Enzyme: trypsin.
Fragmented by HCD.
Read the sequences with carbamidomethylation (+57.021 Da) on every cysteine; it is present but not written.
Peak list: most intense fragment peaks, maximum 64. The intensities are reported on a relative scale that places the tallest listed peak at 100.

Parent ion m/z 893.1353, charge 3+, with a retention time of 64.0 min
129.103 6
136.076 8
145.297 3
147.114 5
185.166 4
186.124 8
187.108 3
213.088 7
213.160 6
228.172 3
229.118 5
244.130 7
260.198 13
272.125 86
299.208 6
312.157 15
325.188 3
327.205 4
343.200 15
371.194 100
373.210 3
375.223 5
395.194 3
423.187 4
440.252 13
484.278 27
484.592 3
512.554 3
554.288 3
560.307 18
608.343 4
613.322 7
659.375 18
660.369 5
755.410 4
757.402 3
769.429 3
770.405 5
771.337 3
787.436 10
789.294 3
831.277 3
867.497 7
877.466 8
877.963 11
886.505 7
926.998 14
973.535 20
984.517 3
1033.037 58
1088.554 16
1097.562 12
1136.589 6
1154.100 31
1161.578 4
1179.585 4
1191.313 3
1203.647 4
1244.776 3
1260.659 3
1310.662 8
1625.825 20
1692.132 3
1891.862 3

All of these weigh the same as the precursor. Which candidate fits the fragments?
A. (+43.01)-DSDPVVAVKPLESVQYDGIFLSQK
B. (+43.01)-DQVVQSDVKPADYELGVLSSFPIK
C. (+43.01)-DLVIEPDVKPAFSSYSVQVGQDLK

Result: C, (+43.01)-DLVIEPDVKPAFSSYSVQVGQDLK.

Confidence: very strong, 99%
Labelled peaks:
y1-H2O: 129.103
imm. Y: 136.076
y1: 147.114
internal LV-CO: 185.166
internal SV: 187.108
internal PD: 213.088
internal LV: 213.160
internal VK: 228.172
internal DL: 229.118
a2: 244.130
y2: 260.198
b2: 272.125
internal PDV: 312.157
internal VQV: 327.205
a3: 343.200
b3: 371.194
y3: 375.223
internal PDVK: 440.252
b4: 484.278
y5: 560.307
internal PDVKPA: 608.343
b5: 613.322
y6: 659.375
y7-H2O: 769.429
y7-NH3: 770.405
y7: 787.436
y16++: 877.466
y16++ isotope: 877.963
y8: 886.505
y17++: 926.998
y9: 973.535
y18++: 984.517
y19++: 1033.037
y20-H2O++: 1088.554
y20++: 1097.562
y10: 1136.589
y21++: 1154.100
y22++: 1203.647
y12: 1310.662
y15: 1625.825